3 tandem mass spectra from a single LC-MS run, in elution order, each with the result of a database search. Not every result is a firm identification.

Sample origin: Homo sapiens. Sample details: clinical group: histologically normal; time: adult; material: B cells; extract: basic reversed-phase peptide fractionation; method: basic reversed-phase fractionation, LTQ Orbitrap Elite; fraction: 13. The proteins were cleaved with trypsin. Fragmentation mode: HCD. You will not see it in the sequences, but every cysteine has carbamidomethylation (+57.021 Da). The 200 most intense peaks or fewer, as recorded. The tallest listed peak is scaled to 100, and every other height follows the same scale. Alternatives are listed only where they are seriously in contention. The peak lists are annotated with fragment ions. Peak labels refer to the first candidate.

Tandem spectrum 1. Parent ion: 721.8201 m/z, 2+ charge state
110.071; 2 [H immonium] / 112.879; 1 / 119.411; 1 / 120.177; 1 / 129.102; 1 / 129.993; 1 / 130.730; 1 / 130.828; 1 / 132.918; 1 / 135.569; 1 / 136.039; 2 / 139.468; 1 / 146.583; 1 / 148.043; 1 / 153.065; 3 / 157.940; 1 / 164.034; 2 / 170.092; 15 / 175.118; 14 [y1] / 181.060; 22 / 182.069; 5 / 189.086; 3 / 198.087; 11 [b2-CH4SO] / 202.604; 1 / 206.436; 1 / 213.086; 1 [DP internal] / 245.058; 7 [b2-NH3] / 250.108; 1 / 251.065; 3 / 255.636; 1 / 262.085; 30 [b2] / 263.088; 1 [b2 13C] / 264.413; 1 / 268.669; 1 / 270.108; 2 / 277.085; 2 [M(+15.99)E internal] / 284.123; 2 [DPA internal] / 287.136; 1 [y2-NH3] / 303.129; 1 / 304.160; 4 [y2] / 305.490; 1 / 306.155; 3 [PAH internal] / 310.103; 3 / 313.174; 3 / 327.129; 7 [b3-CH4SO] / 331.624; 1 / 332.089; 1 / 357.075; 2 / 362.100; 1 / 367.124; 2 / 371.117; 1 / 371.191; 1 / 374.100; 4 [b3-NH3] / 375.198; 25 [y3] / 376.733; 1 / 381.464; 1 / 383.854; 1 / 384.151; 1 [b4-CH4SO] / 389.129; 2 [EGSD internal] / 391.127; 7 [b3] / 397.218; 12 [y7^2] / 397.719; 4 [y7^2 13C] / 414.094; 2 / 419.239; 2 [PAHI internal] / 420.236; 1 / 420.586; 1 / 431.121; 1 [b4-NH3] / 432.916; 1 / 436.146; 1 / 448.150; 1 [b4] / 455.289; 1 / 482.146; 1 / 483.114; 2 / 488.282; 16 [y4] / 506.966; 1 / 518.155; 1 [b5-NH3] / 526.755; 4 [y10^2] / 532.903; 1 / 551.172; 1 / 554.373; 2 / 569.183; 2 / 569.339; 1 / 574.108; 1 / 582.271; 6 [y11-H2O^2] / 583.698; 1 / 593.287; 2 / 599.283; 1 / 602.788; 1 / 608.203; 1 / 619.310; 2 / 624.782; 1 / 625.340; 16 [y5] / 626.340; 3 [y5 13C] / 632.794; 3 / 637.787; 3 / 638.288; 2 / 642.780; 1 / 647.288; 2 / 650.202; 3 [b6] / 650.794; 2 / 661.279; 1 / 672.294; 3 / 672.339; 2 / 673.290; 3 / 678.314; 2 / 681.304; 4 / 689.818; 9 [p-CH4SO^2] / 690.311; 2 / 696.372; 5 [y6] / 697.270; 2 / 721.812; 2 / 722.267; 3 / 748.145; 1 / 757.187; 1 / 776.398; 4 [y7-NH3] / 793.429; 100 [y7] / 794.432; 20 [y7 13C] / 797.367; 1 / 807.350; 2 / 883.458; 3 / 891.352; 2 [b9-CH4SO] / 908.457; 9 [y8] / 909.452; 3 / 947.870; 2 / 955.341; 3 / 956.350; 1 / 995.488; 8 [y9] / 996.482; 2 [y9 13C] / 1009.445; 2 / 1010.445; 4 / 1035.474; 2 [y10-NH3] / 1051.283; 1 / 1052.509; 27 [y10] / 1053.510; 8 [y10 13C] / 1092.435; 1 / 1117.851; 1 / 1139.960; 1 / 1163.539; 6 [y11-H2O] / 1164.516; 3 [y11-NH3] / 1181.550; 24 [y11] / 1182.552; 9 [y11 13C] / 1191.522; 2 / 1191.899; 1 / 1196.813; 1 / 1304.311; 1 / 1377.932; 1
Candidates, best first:
1. NM(+15.99)EGSDPAHIAER | 0.99

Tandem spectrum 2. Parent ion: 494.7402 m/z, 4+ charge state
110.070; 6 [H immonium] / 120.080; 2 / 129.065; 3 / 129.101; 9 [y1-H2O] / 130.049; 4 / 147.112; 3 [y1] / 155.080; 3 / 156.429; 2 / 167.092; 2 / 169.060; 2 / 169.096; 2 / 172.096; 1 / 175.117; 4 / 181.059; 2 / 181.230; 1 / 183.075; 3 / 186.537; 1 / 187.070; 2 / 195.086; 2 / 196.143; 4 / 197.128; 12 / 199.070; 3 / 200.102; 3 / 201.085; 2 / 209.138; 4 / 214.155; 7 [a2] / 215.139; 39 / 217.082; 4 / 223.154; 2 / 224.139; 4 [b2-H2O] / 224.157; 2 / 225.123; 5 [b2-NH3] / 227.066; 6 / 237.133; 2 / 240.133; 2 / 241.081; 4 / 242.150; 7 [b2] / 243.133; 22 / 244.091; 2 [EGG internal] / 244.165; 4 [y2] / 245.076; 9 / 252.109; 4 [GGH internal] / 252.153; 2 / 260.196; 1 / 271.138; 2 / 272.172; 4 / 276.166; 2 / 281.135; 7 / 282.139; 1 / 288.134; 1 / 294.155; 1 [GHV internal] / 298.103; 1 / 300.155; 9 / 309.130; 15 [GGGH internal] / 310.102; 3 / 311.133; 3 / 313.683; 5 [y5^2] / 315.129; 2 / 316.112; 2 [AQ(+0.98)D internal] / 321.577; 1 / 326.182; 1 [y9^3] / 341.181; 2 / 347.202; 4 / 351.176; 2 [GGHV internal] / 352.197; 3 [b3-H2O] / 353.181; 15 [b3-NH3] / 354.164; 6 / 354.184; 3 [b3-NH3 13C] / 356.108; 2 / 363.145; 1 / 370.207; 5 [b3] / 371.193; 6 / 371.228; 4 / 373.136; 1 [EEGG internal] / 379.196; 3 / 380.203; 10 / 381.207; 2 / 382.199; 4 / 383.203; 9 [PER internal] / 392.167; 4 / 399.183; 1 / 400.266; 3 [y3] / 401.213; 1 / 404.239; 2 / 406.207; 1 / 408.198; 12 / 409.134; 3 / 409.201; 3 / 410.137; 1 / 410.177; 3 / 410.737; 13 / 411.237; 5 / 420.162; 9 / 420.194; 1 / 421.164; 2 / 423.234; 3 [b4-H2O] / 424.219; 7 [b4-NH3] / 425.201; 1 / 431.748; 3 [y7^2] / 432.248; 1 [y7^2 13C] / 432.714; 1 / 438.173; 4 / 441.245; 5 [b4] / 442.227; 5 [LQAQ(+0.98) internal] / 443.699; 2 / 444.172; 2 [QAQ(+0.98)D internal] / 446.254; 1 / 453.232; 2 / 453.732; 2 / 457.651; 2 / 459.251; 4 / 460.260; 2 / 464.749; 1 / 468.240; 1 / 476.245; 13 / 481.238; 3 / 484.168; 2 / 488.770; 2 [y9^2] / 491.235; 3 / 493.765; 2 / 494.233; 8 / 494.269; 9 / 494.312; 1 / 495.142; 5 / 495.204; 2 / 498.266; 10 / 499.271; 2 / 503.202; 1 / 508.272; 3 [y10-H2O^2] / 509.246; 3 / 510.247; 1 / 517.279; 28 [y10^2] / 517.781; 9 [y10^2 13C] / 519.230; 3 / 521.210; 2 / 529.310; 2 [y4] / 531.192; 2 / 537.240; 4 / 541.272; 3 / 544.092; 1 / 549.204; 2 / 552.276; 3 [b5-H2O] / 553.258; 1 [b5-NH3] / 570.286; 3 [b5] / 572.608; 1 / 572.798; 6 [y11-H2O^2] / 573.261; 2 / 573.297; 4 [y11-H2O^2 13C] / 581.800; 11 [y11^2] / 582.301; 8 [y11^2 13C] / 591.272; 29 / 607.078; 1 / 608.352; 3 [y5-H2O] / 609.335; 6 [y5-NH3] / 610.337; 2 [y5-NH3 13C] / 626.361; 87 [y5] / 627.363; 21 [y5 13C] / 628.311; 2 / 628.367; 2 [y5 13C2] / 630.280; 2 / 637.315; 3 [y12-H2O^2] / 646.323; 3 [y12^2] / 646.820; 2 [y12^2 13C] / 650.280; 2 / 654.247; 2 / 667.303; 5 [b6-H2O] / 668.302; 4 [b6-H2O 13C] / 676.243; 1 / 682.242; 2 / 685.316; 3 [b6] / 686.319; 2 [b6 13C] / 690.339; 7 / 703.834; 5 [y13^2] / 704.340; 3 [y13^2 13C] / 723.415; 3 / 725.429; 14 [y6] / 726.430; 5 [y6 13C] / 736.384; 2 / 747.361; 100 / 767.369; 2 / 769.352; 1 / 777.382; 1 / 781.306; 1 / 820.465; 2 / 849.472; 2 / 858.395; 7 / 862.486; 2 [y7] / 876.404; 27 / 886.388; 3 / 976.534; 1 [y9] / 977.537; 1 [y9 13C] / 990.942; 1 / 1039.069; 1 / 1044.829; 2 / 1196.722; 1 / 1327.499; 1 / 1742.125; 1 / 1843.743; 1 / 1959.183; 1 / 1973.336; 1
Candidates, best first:
1. QLQAQ(+0.98)DEEGGGHVPERPK | 0.80
2. QLQ(+0.98)AQDEEGGGHVPERPK | 0.10
Too few site-determining ions to place the modification firmly.

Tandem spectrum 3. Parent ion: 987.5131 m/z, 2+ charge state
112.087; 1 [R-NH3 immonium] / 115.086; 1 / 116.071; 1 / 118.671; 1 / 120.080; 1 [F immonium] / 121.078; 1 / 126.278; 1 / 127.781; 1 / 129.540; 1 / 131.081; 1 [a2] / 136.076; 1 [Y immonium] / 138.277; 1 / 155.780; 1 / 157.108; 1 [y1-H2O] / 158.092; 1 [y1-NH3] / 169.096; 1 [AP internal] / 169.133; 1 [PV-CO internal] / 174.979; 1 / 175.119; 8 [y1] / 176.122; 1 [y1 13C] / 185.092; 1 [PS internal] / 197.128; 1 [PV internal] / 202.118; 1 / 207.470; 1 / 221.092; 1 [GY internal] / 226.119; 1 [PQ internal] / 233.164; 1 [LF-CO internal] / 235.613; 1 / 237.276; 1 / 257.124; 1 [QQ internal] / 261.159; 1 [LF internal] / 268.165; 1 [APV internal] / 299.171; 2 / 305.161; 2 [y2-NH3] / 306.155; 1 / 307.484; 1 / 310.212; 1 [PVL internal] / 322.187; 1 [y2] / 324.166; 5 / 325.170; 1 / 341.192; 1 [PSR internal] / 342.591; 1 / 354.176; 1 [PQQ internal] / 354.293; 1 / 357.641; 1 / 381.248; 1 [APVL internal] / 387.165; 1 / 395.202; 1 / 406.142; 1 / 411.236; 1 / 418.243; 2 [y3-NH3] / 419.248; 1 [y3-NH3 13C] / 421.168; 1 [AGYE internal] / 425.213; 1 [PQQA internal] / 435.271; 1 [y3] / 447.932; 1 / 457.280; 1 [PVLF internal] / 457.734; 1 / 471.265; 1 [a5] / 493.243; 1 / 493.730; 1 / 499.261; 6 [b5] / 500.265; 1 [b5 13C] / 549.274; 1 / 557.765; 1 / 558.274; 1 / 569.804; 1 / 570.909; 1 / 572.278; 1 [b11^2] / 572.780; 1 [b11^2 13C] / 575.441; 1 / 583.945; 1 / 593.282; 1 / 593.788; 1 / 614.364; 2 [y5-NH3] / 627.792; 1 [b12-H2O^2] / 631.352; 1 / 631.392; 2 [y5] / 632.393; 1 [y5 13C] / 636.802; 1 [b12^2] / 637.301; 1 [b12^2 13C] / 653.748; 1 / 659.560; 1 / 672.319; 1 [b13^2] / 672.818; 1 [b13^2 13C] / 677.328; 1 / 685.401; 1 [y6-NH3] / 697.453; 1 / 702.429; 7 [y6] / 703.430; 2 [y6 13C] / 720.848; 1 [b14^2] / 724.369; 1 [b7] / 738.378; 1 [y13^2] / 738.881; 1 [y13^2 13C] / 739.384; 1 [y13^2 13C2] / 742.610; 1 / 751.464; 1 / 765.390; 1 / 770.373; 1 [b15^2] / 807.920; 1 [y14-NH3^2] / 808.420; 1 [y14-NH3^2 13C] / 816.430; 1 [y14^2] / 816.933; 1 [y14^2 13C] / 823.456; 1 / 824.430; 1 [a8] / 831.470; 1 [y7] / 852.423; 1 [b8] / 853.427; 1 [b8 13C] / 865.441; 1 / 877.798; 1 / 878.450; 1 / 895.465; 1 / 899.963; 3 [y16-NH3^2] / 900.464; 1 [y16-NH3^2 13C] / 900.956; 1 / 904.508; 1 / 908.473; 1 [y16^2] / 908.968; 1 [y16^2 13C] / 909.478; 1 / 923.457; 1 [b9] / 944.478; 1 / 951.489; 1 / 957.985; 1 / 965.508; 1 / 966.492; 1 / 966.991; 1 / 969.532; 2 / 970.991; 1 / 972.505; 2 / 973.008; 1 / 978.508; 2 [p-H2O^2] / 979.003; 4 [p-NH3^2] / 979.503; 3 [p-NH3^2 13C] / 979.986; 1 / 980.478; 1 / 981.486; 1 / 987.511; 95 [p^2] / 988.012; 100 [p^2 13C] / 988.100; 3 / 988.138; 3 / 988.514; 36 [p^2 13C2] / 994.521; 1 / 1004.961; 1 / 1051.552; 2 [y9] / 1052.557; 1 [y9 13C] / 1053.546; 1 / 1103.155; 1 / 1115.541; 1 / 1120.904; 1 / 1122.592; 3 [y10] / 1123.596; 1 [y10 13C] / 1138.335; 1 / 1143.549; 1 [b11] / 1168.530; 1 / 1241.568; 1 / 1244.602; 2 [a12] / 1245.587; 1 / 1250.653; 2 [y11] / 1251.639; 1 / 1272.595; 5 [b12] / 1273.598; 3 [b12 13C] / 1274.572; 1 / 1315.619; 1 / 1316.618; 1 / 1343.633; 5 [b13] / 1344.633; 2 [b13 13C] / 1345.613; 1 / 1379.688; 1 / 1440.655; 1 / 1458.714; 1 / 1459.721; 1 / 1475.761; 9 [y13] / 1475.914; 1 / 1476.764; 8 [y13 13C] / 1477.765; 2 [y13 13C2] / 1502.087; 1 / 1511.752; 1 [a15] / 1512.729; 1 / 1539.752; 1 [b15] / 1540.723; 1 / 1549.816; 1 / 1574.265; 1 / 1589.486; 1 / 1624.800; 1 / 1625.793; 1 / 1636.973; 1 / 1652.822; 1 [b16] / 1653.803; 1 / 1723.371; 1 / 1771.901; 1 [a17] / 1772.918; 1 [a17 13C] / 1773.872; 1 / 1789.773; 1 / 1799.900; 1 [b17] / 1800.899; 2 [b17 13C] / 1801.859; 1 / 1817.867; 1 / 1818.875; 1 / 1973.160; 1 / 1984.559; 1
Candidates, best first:
1. SAPSRPQQAGYEAPVLFR | 0.99